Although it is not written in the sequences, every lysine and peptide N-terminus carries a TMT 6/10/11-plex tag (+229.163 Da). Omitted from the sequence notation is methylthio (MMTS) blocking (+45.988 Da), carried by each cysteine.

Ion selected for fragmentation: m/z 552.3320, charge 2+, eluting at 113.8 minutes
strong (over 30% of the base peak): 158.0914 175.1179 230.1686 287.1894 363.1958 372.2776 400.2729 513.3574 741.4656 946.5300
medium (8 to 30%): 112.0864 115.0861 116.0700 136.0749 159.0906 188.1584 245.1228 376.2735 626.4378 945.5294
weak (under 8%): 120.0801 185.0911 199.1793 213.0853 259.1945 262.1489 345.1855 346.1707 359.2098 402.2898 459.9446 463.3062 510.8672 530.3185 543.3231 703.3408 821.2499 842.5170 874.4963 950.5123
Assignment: GILIDTSR
Estimated probability: 70%
Could also be: GILLDTSR, probability 30%
Leucine and isoleucine cannot be told apart here.
Fragment annotation for the first candidate:
- y3, 363.1958
- whole tag, 230.1686
- b5, 741.4656
- y1, 175.1179
- b2, 400.2729
- b1, 287.1894
- b3, 513.3574
- a2, 372.2776
- y1-NH3, 158.0914
- y2-NH3, 245.1228
- imm. R-NH3, 112.0864
- b4, 626.4378
- y3-H2O, 345.1855
- y2, 262.1489
- a1, 259.1945
- y3-NH3, 346.1707
- b6, 842.5170
- precursor-H2O^2, 543.3231

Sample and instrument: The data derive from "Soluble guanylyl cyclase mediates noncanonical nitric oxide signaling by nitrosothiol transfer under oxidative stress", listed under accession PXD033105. The study's record names Mus musculus and Rattus norvegicus. The digesting enzyme was trypsin. Analysis was carried out on Q Exactive HF.